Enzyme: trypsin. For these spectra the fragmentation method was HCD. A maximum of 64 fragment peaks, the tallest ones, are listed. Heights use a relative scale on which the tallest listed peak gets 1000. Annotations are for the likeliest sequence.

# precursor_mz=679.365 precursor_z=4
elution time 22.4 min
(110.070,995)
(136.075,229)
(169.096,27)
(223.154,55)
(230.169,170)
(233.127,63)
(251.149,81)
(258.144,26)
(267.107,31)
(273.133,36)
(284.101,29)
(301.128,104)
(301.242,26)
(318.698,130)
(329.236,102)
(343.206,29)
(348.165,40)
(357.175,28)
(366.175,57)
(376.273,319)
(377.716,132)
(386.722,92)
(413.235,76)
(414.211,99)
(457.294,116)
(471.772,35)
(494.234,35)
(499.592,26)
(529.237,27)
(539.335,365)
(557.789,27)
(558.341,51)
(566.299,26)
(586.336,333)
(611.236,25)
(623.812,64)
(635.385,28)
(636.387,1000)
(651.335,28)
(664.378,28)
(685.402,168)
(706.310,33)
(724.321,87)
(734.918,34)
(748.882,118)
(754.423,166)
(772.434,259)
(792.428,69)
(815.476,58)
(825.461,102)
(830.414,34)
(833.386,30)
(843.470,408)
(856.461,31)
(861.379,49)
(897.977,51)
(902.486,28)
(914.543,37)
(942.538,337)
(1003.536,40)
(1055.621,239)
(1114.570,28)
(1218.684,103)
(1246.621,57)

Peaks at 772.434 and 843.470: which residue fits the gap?
The interval measures 71.036 and matches alanine (A), residue mass 71.037.

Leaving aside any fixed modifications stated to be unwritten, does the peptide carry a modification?
Yes: a TMT 6/10/11-plex tag on the N-terminus and a TMT 6/10/11-plex tag on K19.

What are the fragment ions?
636.387 is y3; 110.070 is immonium H; 843.470 is b6; 539.335 is y2; 942.538 is b7; 586.336 is b3; 376.273 is y1; 772.434 is b5; 1055.621 is b8; 136.075 is immonium Y; 230.169 is tag ion; 685.402 is b4; 754.423 is b5-H2O; 318.698 is y3++; 748.882 is y10++; 457.294 is b2; 301.128 is internal YH; 1218.684 is b9; 329.236 is b1; 825.461 is b6-H2O; 414.211 is internal LYH; 251.149 is internal HL; 792.428 is b12++; 623.812 is y8++; 815.476 is a6; 1246.621 is y8; 366.175 is internal HLD; 223.154 is internal HL-CO; 897.977 is b14-H2O++; 558.341 is a3; 1003.536 is y6; 914.543 is a7; 273.133 is internal YH-CO; 494.234 is internal HLDQ; 734.918 is b11++; 830.414 is y11++; 267.107 is internal EH; 856.461 is b13++; 1114.570 is y7-NH3; 357.175 is internal QEV; 902.486 is y5; 529.237 is internal YHLD; 557.789 is y7-NH3++; 258.144 is internal VSA; 301.242 is a1; 499.592 is y10+++; 566.299 is y7++

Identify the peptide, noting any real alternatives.
  [+229.1629]-VQEVSAVLYHLDQTEHPYK[+229.1629] | firm